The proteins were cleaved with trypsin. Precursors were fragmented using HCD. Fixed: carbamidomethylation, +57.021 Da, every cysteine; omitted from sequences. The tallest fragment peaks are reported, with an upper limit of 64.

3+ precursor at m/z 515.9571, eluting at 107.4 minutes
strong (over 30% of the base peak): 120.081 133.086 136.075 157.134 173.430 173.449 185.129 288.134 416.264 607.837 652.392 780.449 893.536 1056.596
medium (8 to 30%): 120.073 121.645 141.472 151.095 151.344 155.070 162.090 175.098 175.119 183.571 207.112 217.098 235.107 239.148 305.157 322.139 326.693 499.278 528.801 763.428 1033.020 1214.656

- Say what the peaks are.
  y1 (175.119), y3 (416.264), y5 (652.392), y6 (780.449), y7 (893.536), y8 (1056.596), y8 2+ (528.801), y10 (1214.656), y10 2+ (607.837), b2 (185.129), y6-NH3 (763.428), a2 (157.134), int FS-CO (207.112), int FS-H2O (217.098), int FS (235.107), int SAY (322.139), imm(F) (120.081), imm(Y) (136.075)

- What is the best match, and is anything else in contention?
  LAFSAYLQHVQIR
Certainty: very strong

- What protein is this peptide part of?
  Tubulin polyglutamylase TTLL5 (Ttll5, Q8CHB8), residues 691 to 703.

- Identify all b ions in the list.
  b2.

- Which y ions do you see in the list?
  y1, y3, y5, y6, y7, y8 and y10.